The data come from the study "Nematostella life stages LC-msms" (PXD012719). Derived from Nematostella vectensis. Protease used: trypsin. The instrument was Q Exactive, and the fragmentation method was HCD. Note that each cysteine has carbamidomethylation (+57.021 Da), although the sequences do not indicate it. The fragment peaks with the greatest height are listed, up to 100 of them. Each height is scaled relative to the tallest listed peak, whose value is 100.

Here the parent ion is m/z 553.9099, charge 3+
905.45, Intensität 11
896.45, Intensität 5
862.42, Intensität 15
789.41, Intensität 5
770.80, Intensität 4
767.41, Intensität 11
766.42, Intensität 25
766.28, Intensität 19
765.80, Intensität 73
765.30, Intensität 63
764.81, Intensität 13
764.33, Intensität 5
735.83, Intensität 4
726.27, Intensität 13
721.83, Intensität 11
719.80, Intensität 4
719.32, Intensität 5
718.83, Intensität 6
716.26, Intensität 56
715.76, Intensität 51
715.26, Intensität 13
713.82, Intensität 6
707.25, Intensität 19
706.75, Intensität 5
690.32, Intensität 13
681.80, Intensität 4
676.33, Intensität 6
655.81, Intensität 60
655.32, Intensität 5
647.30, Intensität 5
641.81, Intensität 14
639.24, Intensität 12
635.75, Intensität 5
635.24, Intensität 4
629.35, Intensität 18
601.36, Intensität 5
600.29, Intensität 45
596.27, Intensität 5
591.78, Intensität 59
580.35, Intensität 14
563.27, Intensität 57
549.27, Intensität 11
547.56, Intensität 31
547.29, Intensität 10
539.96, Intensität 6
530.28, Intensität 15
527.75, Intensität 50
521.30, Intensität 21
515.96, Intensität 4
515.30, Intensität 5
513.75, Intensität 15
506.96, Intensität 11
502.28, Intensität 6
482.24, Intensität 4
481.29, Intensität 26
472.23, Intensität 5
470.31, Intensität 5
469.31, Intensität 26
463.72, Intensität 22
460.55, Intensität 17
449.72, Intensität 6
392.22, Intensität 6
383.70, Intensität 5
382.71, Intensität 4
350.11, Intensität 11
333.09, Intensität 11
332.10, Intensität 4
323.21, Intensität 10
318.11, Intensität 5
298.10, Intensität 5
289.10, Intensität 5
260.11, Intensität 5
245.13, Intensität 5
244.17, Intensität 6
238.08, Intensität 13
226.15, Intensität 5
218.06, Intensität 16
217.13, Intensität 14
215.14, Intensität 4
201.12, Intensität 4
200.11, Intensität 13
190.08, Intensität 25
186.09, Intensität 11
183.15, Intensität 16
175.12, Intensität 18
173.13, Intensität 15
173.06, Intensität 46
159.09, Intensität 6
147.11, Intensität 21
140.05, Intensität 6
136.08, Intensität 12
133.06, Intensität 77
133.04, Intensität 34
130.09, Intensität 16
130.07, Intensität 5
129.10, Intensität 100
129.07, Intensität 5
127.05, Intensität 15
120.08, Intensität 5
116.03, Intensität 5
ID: MREIVHCQAGQCGN
Assignment confidence: almost certain
PTMs: only the fixed ones; Monoisotopic mass: 1658.7076 Da; Mass error: +0.2 ppm; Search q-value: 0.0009; Measured neutral mass: 1658.708 Da
Peak annotations: [(116.03, "y1-NH3"), (133.04, "immonium C(cam)"), (133.06, "y1"), (173.06, "y2-NH3"), (190.08, "y2"), (332.10, "y3-H2O"), (333.09, "y3-NH3"), (350.11, "y3"), (383.70, "b6 2+"), (463.72, "b7 2+"), (502.28, "a4"), (527.75, "b8 2+"), (530.28, "b4"), (563.27, "b9 2+"), (591.78, "b10 2+"), (629.35, "b5"), (647.30, "b11-NH3 2+"), (655.81, "b11 2+"), (735.83, "b12 2+"), (764.33, "b13 2+")]